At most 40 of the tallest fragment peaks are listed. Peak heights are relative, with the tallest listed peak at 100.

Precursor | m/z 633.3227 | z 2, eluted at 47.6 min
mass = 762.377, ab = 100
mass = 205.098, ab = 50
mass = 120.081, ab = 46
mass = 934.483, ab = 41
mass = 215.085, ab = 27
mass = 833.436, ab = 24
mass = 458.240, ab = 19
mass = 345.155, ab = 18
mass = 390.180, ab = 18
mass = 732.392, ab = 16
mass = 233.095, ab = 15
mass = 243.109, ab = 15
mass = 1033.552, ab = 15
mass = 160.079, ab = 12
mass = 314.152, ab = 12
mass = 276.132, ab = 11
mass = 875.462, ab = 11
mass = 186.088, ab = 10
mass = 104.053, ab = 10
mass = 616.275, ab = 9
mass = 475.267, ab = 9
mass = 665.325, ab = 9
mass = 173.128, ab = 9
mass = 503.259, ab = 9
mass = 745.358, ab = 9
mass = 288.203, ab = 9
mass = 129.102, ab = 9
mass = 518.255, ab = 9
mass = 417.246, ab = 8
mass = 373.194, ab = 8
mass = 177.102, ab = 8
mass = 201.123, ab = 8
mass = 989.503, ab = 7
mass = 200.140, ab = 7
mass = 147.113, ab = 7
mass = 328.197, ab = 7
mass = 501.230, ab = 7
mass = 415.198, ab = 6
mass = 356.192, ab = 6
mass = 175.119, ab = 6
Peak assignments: 104.053 immonium M; 175.119 y(1); 205.098 a(2); 215.085 b(2)-H2O; 233.095 b(2); 288.203 y(2); 314.152 b(3)-H2O; 415.198 b(4)-H2O; 417.246 y(3); 732.392 y(6); 833.436 y(7); 934.483 y(8); 1033.552 y(9)
Best candidate: MTVTTVTDELR, high
PTMs: none | Elemental formula: C52H92N14O20S | Monoisotopic mass: 1264.6333 Da | Precursor error: -1.9 ppm | Bond coverage: 7 of 10 | Measured neutral mass: 1264.631 Da | Residues the ladder does not order: M1-T2, V6-D8

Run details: The sample is from Maribacter sp. MAR_2009_72. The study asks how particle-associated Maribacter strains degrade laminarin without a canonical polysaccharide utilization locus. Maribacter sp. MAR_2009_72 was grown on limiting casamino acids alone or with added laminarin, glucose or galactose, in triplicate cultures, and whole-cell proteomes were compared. Experimental condition: strain: MAR_2009_72 (DSM 29384); material: cells; medium: HaHa_100V with 0.3 g/L casamino acids; treatment: galactose; dose: 2 g/L; time: harvest at OD600 0.25. Peptides were generated by digestion with trypsin. Fragmentation by HCD; spectra measured on Q Exactive HF.